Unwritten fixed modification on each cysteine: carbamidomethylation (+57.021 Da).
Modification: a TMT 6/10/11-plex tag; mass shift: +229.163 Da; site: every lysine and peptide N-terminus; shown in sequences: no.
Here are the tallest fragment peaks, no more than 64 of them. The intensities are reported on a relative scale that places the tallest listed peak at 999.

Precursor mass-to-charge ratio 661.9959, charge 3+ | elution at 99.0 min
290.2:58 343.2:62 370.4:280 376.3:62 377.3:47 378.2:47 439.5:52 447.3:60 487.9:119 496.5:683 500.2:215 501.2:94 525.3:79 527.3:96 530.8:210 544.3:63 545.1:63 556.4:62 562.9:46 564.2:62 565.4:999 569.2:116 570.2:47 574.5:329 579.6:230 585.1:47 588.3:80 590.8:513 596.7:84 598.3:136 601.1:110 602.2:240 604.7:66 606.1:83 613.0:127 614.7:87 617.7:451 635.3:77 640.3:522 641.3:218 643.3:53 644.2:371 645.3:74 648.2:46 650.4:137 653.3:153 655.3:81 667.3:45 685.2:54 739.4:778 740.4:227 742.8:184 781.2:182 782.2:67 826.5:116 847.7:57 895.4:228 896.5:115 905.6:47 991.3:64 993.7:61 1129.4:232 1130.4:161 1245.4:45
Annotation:
mz,ion
290.2,y2
343.2,b1
447.3,y8-H3PO4^2
496.5,y8^2
500.2,y4
501.2,y4+i
527.3,b3
530.8,y9-H3PO4^2
569.2,y5-H3PO4
570.2,y5-H3PO4+i
574.5,y10-H3PO4^2
579.6,y9^2
602.2,b9^2
640.3,b4
641.3,b4+i
650.4,b10-H2O^2
667.3,y5
739.4,b5
740.4,b5+i
742.8,b11^2 or b12-H3PO4^2
781.2,y6
782.2,y6+i
826.5,b6
895.4,b7-H3PO4
896.5,b7-H3PO4+i
905.6,b14^2
991.3,y8
1245.4,y10
Proposed peptides:
1. IPSIVSS(+79.97)PLNS(+79.97)PLDR 0.98
Modifications: phosphorylation on S7 and phosphorylation on S11
Calculated mass: 1982.9682 Da
Cleavages seen: 11 of 14
Source protein: Nuclear pore complex protein Nup153 (NUP153, P49790)
Position in protein: 328-342
Stretches of unproven order: P2-S3, P8-L9, P12-L13

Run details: Sampled organism(s): Homo sapiens. Sample details: strain: HEK293T; material: cells; extract: phosphopeptide enrichment (Fe-NTA); fraction: 5. Digestion protease: trypsin. Instrument: Orbitrap Fusion Lumos, CID. Fragment masses are of low resolution, good to about 0.5 m/z.